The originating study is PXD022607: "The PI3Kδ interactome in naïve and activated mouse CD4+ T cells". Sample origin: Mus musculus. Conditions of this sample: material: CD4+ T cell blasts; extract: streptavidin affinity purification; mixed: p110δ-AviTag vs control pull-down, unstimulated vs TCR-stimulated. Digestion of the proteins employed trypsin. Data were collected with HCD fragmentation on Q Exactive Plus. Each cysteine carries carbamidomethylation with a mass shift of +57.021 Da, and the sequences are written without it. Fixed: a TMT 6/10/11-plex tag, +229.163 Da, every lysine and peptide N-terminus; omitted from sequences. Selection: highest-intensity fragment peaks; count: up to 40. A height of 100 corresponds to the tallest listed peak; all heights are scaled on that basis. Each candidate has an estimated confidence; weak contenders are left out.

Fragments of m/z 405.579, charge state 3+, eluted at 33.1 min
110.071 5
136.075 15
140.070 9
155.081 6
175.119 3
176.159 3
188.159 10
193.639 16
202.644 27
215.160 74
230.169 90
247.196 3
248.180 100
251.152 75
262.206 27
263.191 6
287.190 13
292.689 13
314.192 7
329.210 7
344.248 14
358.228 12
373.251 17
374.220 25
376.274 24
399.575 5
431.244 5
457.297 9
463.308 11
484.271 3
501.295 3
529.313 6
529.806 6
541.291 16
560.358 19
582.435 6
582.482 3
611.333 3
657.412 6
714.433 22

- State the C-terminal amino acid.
  Lysine [K].

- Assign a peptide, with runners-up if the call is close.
  RDGPPSK [very high]

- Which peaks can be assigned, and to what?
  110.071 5 none
136.075 15 none
140.070 9 none
155.081 6 none
175.119 3 none
176.159 3 none
188.159 10 none
193.639 16 b(1)++
202.644 27 none
215.160 74 none
230.169 90 tag ion
247.196 3 none
248.180 100 none
251.152 75 b(2)++
262.206 27 none
263.191 6 none
287.190 13 none
292.689 13 none
314.192 7 none
329.210 7 y(4)++
344.248 14 none
358.228 12 none
373.251 17 none
374.220 25 none
376.274 24 y(1)
399.575 5 prec-H2O+++
431.244 5 none
457.297 9 none
463.308 11 y(2)
484.271 3 b(2)-NH3
501.295 3 b(2)
529.313 6 none
529.806 6 none
541.291 16 b(3)-NH3
560.358 19 y(3)
582.435 6 none
582.482 3 none
611.333 3 none
657.412 6 y(4)
714.433 22 y(5)